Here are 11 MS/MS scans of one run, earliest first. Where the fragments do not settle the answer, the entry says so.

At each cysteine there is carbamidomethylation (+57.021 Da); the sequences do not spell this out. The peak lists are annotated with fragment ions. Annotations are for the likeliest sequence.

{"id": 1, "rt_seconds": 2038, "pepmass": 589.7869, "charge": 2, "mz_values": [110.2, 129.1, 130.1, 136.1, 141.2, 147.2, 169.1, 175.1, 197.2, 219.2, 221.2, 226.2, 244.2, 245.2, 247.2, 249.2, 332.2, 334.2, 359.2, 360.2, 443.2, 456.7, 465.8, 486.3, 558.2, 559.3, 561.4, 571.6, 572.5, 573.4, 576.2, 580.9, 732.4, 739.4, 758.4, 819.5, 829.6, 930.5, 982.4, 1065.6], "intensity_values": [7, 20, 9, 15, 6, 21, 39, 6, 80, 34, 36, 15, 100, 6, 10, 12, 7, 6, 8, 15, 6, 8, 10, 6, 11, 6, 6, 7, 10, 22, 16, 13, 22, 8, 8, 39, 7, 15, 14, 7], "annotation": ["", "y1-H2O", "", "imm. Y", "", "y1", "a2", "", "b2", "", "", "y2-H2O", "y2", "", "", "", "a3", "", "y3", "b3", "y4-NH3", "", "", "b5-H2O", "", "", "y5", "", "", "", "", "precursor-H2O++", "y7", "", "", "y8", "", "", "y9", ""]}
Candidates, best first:
* (+26)-LGYSGNTTDPK - leaning, 80%
* another sequence or form - doubtful, 20%

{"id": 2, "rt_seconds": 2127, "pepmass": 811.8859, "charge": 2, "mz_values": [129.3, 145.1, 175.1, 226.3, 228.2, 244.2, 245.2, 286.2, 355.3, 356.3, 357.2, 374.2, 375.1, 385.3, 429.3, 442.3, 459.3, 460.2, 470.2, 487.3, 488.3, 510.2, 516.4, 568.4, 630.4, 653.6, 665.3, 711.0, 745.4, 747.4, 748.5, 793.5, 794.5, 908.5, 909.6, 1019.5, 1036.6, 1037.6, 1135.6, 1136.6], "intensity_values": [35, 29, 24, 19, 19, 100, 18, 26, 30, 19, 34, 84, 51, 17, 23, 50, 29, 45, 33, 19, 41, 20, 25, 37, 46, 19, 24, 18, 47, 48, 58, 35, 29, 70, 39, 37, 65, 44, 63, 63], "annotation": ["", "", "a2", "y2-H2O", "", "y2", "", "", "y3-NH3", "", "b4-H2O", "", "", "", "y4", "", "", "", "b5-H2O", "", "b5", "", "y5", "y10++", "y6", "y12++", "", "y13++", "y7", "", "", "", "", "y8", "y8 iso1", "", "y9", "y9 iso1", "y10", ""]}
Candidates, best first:
* DSN(deam)GIVQYDNSGKPK - leaning, 80%
* another sequence or form - doubtful, 20%

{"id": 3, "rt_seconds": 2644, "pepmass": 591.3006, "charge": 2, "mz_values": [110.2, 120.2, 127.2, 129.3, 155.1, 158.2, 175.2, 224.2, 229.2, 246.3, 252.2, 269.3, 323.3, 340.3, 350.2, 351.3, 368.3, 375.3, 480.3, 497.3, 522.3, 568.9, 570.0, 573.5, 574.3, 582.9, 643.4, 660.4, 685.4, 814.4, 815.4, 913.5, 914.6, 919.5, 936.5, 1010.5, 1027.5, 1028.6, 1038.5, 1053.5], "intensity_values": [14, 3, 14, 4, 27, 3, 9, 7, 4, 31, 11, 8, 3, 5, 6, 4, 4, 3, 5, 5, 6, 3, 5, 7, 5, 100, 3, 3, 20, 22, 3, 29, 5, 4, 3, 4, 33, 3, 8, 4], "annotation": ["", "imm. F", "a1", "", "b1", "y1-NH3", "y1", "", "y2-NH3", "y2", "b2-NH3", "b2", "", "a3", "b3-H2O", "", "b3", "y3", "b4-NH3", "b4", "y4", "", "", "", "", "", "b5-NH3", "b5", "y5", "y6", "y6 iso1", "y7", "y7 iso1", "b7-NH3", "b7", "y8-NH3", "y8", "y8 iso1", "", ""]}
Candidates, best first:
* (+26)-KNVEYFEAR - fairly confident, 90%

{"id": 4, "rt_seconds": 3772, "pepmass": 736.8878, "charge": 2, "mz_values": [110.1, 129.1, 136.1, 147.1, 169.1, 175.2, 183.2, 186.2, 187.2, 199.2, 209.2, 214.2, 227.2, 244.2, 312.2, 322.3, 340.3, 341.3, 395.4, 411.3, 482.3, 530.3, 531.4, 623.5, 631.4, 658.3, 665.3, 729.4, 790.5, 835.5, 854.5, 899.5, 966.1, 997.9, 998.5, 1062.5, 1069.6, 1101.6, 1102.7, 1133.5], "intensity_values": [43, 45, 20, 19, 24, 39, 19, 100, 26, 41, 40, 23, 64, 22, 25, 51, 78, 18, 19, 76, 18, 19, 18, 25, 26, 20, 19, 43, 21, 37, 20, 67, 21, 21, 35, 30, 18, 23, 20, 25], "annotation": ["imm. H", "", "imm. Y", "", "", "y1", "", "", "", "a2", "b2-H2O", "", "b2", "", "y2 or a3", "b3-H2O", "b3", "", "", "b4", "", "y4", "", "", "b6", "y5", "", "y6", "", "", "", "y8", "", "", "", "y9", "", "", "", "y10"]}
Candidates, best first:
* (+26)-LSIAYGIAQAM(ox)HR - fairly confident, 90%

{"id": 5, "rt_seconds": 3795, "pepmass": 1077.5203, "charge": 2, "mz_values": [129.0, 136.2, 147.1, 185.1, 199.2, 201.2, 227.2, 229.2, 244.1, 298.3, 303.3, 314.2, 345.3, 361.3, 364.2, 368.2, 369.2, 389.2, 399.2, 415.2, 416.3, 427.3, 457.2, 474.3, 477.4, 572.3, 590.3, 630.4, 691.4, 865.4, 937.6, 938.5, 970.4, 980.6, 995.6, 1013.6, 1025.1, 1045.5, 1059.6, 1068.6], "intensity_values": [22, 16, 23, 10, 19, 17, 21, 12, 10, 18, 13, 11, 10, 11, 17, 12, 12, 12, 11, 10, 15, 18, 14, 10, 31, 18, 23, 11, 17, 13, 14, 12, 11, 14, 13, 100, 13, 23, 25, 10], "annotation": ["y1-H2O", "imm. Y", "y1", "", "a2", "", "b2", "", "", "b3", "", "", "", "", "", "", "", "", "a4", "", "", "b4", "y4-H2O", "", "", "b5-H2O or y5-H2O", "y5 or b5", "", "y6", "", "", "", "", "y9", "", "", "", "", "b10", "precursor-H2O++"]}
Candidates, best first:
* IIAEYINANGN(deam)GMTTDQVTK - tentative, 50%
* IIAEYINAN(deam)GNGMTTDQVTK - doubtful, 25%
* IIAEYIN(deam)ANGNGMTTDQVTK - doubtful, 5%
* another sequence or form - doubtful, 20%

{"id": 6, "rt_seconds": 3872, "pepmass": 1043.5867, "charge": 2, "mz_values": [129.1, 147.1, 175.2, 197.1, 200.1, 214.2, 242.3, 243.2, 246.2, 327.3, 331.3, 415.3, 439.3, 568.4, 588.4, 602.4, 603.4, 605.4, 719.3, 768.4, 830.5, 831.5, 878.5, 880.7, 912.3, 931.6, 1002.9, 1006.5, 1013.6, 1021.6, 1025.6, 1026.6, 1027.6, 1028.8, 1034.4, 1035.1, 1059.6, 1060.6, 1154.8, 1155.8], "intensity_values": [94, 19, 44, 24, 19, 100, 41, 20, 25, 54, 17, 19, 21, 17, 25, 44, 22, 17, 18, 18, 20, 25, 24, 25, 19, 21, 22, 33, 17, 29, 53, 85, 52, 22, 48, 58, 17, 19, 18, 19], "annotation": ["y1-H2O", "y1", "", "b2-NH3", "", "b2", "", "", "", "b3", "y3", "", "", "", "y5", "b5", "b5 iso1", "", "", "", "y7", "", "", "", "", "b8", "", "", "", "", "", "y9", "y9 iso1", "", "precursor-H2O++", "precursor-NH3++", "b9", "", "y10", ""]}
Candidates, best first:
* VNLKFEEAKPVLEEQLAK isolated at M+1 - confident, 99%

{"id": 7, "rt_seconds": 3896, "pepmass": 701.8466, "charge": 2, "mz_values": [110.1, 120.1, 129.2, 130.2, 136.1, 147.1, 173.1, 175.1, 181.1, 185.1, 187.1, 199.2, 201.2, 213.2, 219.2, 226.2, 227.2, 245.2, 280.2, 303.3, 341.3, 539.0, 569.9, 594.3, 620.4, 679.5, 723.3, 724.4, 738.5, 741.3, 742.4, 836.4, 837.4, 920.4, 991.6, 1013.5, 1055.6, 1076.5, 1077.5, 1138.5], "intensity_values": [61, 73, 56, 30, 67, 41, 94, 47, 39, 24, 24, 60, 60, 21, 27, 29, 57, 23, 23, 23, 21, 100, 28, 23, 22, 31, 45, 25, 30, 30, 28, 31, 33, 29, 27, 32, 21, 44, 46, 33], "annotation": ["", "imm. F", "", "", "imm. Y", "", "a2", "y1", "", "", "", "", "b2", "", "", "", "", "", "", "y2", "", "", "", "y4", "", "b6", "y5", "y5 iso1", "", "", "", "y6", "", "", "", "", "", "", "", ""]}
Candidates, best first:
* TVFAM(ox)LEQYQR isolated at M+1 - confident, 99%

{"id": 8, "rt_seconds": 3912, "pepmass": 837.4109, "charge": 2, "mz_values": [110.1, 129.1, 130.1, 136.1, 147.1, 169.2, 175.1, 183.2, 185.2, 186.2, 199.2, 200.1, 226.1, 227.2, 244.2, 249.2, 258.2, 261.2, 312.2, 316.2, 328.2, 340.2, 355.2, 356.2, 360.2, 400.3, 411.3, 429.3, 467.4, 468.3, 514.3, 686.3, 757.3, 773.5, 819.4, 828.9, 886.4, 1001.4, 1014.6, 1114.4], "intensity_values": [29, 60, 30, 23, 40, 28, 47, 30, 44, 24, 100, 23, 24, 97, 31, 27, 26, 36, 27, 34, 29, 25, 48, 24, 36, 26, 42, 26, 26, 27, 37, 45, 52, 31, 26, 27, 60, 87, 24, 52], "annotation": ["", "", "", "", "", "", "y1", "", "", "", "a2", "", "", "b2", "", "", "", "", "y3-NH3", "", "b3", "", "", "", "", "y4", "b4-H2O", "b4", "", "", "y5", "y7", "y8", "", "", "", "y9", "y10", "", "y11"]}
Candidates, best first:
* LITTMLDEAGN(deam)NAGPR - fairly confident, 85%
* LITTMLDEAGNN(deam)AGPR - doubtful, 10%
Localization is not certain.

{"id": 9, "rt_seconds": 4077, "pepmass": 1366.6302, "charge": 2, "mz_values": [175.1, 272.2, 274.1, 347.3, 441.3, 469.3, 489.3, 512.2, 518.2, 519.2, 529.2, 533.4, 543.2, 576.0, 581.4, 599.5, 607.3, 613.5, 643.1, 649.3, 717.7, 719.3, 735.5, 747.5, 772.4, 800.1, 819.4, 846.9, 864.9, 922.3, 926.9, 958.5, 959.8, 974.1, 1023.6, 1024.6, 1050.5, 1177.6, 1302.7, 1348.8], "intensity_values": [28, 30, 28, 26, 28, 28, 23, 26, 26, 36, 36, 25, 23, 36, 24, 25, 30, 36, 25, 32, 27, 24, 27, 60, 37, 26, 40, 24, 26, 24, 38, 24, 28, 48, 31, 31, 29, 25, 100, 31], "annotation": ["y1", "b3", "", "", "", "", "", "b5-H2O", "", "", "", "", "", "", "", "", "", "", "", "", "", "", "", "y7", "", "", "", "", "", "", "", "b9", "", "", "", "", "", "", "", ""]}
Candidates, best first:
* ALSEEEPSDNDLAEEELLSQGATQR isolated at M+1 - tentative, 40%
* another sequence or form - tentative, 60%

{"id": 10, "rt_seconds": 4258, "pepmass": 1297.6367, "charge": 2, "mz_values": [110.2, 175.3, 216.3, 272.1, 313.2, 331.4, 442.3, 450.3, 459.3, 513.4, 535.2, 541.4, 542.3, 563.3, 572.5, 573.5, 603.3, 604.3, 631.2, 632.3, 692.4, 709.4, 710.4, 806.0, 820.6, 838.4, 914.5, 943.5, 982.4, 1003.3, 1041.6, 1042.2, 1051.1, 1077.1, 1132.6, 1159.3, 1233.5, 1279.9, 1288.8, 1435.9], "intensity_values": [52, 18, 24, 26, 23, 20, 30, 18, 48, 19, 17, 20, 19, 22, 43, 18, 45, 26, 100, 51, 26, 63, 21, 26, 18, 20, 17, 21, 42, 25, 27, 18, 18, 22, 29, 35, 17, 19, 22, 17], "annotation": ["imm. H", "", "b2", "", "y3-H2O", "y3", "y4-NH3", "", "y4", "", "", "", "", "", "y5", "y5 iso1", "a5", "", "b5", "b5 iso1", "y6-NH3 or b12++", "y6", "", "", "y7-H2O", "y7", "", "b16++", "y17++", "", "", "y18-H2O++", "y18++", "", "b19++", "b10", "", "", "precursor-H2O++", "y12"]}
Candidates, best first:
* TNYDHPNAMDHSLLFQ(deam)HLQALK - tentative, 40%
* TNYDHPNAMDHSLLFQHLQALK isolated at M+1 - doubtful, 30%
* TNYDHPN(deam)AMDHSLLFQHLQALK - doubtful, 15%
The extra dalton could be deamidation or an isotope peak.

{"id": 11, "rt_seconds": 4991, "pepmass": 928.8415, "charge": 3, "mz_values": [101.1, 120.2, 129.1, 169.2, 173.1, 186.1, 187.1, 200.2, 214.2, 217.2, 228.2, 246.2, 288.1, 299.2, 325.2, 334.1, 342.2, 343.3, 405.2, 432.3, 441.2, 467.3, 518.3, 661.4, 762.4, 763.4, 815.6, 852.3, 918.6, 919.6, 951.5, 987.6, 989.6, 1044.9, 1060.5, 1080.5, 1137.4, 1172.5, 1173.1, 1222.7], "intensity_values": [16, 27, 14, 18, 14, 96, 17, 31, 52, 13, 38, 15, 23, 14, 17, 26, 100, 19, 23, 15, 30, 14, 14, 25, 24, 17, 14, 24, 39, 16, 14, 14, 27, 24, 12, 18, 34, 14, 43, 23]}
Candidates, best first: no peptide assigned

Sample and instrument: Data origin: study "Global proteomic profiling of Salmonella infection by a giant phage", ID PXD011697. Sample source (organism): Salmonella phage SPN3US. Experimental condition: material: cells; medium: M9CA medium with glucose. The protease here was trypsin. Measured on Orbitrap Fusion Lumos. Fragment tolerance: 0.5 m/z.